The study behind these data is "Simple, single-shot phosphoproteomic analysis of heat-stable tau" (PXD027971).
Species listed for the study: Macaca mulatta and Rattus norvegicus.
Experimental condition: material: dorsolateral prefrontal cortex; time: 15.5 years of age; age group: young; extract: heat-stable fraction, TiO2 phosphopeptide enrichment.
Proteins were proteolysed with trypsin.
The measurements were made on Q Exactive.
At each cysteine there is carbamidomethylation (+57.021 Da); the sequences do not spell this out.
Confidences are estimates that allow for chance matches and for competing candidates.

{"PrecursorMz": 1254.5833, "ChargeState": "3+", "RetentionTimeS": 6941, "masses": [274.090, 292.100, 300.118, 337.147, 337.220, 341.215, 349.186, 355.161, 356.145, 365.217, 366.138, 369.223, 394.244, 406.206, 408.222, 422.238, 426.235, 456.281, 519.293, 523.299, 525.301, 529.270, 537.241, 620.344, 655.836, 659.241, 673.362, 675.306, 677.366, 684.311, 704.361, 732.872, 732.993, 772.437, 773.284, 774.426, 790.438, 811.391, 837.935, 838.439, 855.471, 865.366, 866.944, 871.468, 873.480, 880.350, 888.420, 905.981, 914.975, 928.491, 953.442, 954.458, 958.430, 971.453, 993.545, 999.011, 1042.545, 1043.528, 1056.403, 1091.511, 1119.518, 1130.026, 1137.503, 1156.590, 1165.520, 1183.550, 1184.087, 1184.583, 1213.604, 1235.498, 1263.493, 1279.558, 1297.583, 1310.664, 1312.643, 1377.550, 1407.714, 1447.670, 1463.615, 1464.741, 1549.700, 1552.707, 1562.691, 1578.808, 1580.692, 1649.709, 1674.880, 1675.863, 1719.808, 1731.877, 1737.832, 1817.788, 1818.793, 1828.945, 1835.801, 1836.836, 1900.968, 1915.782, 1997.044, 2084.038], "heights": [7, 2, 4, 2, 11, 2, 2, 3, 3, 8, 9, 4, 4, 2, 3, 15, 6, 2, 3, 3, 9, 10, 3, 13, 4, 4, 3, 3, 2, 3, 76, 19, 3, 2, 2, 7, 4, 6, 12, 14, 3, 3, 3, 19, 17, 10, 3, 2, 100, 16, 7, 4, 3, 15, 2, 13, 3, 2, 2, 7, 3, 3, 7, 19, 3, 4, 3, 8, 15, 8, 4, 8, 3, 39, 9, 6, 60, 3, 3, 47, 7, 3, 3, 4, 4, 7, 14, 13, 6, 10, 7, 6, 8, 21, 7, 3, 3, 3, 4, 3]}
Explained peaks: y3 +PPR 369.223, y5 +PG 523.299, y6 +P 620.344, y7 +G 677.366, y8 +P 774.426, y9 +P 871.468, y10 +G 928.491, y12 +PM 1156.590, y13 +G 1213.604, y14 +P 1310.664, y14++ 655.836, y15 +P 1407.714, y15++ 704.361, y16 +G 1464.741, y16++ 732.872, y18 +PL 1674.880, y18++ 837.935, y19 +G 1731.877, y20 +P 1828.945, y20++ 914.975, y22 +PA 1997.044, y22++ 999.011, y23 +S 2084.038, y23++ 1042.545, y26++ +PAD 1184.087, b4 456.281, b8 888.420, b5-H3PO4 525.301, b8-H3PO4 790.438, b9-H3PO4 971.453, b11-H3PO4 1183.550, b11-H2O 1263.493, b12-H3PO4 1297.583, b12-H2O 1377.550, b15-H3PO4 1580.692, b18-H3PO4 1835.801, b18-H2O 1915.782, b32-H2O++ 1562.691, int DSP 300.118, int PPGP 349.186, int PGPL 365.217, int VVS[Phospho] 366.138, int PGPPG 406.206, int PGPLG 422.238, int PGPLGP 519.293, int PPAT[Phospho]PD 659.241, y18++ isotope 838.439, y26++ isotope 1184.583
Best candidate: EKVVS[Phospho]PPAT[Phospho]PDNPADSPAPGPLGPPGPMGPPGPPGPPR
Posterior probability: 99%
Lower-ranked matches: -
PTMs: phosphorylation on S5 and phosphorylation on T9
Chemical formula: C161H251N43O55P2S
Mass error: -2.2 ppm
Cleavages seen: 20 of 37
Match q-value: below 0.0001
Neutral mass: 3760.728 Da
Order not fixed by the main ion series: E1-V4, S5-A8, T9-N12, P13-D15, P17-A18, P21-L22, P27-M28, P34-G35, P36-R38